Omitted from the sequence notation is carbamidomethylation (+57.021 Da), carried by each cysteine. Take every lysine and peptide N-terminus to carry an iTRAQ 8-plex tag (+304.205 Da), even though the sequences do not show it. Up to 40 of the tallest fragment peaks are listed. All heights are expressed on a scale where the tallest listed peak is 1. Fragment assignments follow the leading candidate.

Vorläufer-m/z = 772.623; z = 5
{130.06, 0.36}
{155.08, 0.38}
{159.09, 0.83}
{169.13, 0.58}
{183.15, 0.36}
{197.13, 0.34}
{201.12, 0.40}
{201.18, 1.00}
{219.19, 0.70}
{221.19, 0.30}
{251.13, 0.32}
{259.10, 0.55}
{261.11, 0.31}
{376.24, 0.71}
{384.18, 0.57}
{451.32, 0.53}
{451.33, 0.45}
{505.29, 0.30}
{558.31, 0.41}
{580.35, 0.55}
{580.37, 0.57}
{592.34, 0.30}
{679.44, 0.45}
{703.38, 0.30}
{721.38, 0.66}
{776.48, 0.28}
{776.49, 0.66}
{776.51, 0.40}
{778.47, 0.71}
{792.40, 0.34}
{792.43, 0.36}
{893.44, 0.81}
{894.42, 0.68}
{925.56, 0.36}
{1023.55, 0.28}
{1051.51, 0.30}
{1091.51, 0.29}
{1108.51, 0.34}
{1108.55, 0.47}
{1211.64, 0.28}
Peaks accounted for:
* 376.24 = b1
* 451.32 = y1
* 505.29 = b2
* 580.35 = y2
* 776.48 = y4
* 792.40 = b5
* 1108.51 = b9
Proposed peptide: AESEAGDSGPIVTEVDIQHIVSSWTGIPVEK
Confidence in the match: tentative, 60%
Also possible: none of these [tentative, 40%]

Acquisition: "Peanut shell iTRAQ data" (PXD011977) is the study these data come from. The sample is from Arachis hypogaea. Recorded for this sample: run type: fraction series; material: shell; extract: high-pH reversed-phase peptide fraction; itraq channels: mixed treatment conditions. The protein sample was treated with trypsin for digestion. Note that the instrument was TripleTOF 5600.